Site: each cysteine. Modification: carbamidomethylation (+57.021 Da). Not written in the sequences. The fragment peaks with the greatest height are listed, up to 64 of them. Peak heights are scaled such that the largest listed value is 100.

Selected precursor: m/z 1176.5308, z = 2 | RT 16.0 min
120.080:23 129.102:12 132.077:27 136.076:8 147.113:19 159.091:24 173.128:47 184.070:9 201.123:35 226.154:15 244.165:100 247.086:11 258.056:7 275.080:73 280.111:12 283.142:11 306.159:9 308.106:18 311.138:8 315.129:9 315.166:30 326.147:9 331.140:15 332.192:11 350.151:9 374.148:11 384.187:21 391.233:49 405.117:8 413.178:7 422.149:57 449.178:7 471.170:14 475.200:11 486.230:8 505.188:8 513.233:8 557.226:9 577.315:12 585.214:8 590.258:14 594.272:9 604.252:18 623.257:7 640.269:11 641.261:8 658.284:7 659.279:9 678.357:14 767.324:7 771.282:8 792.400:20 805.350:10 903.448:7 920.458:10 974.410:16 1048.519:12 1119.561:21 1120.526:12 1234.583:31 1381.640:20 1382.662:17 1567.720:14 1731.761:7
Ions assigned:
* 244.165 = y2
* 275.080 = internal NC
* 422.149 = internal NCF
* 391.233 = y3
* 173.128 = a2
* 201.123 = b2
* 1234.583 = y10
* 315.166 = b3
* 159.091 = imm(W)
* 120.080 = imm(F)
* 1119.561 = y9
* 1381.640 = y11
* 792.400 = y6
* 147.113 = y1
* 308.106 = internal CF
* 604.252 = b5-H2O
* 226.154 = y2-H2O
* 471.170 = internal CFY
* 1567.720 = y12
* 678.357 = y5
* 129.102 = y1-H2O
* 280.111 = internal CF-CO
* 577.315 = y4
* 1048.519 = y8
* 283.142 = internal FY-CO
* 374.148 = internal VNC
* 475.200 = b4
* 247.086 = internal NC-CO
* 920.458 = y7
* 350.151 = internal YW
* 315.129 = internal DAQ
* 311.138 = internal FY
* 136.076 = imm(Y)
* 585.214 = internal NCFY
* 903.448 = y7-NH3
* 449.178 = internal WFD
* 767.324 = b6-H2O
Peptide call: TVNCFYWFDAQQNTWFPK, 99%
Modifications: only the fixed ones; Elemental formula: C112H146N26O29S; Monoisotopic mass: 2351.0470 Da; Error: +0.0 ppm; Residues the ladder does not order: T1-V2, F5-Y6

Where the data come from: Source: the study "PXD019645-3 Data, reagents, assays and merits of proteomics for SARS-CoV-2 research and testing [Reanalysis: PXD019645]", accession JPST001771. Recorded for this sample: material: cells. Protein cleavage by trypsin. Mass spectrometer used: Orbitrap Fusion Lumos.